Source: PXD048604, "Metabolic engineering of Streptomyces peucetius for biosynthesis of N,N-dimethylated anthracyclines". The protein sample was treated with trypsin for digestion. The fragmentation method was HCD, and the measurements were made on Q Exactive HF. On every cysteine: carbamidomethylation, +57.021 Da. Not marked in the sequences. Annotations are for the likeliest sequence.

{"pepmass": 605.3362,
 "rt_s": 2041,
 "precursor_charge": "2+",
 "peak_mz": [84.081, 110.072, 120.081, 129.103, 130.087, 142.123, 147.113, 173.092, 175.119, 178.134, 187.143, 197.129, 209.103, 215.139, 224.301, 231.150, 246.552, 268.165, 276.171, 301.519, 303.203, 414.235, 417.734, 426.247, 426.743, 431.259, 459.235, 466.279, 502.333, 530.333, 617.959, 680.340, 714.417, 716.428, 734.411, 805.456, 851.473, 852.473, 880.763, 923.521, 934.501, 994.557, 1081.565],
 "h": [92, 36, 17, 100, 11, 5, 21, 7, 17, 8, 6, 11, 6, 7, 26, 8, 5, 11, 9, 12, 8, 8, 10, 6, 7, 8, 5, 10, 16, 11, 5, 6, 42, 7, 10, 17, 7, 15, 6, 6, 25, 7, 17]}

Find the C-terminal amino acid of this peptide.
Lysine [K].

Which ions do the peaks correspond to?
- y1, 147.113
- y3, 303.203
- y4, 431.259
- y5, 530.333
- y8, 805.456
- y9, 934.501
- y10, 1081.565
- b2, 276.171
- b6, 680.340
- y1-H2O, 129.103
- y1-NH3, 130.087
- y4-NH3, 414.235
- y9-NH3^2+, 459.235
- immonium K-NH3, 84.081
- immonium F, 120.081

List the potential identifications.
KFEAGFVQGVK
Probability correct: 99%

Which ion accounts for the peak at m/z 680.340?
The ion b6 gives the peak at m/z 680.340; it corresponds to the first 6 residues (KFEAGF), charge 1+.